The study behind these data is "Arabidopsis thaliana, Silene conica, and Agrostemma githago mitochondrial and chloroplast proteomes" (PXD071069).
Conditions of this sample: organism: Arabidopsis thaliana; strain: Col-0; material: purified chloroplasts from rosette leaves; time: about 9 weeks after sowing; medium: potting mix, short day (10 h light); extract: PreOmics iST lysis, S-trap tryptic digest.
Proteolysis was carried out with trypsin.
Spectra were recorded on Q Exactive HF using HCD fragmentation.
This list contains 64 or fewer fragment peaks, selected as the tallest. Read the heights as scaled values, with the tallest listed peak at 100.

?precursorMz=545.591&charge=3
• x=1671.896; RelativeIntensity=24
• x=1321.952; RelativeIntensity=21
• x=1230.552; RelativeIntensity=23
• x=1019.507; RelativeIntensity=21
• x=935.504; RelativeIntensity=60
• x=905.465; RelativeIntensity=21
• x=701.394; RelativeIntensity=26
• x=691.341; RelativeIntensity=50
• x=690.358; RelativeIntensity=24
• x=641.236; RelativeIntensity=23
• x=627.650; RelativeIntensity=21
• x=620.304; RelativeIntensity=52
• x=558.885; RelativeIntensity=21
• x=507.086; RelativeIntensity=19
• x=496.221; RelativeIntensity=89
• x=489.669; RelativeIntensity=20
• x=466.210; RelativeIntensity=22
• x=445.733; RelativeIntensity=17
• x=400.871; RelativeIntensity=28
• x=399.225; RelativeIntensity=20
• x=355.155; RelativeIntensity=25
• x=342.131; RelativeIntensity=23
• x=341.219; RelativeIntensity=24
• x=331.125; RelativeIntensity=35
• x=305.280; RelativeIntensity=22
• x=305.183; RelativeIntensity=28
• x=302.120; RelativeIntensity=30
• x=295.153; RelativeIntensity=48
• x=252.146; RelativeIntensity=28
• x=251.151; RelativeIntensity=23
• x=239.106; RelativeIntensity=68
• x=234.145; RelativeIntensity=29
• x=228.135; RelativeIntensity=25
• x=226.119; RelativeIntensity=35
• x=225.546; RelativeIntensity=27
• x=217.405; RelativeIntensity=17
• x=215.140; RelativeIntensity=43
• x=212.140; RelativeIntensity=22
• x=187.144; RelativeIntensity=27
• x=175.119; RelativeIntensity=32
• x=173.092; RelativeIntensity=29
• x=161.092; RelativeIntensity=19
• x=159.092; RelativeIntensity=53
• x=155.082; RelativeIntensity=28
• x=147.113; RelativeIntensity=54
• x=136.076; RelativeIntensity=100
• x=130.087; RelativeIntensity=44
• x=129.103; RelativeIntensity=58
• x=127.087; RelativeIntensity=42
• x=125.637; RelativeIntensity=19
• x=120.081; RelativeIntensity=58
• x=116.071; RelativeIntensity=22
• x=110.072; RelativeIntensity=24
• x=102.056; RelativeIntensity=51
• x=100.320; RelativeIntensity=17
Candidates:
1. TPVTTDEAEAWESAK (good)
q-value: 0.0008 | From protein: Protein TAB2 homolog, chloroplastic (ATAB2, Q9SFB3) | Neutral mass: 1633.751 Da | Order not shown by the fragments: T1-T4, T5-E9, W11-E12, S13-A14
Marked peaks: 147.11 y1+, 305.18 y3+, 620.30 y5+, 691.34 y6+, 399.23 b4+, 129.10 y1-H2O+, 130.09 y1-NH3+, 102.06 Imm-E, 159.09 Imm-W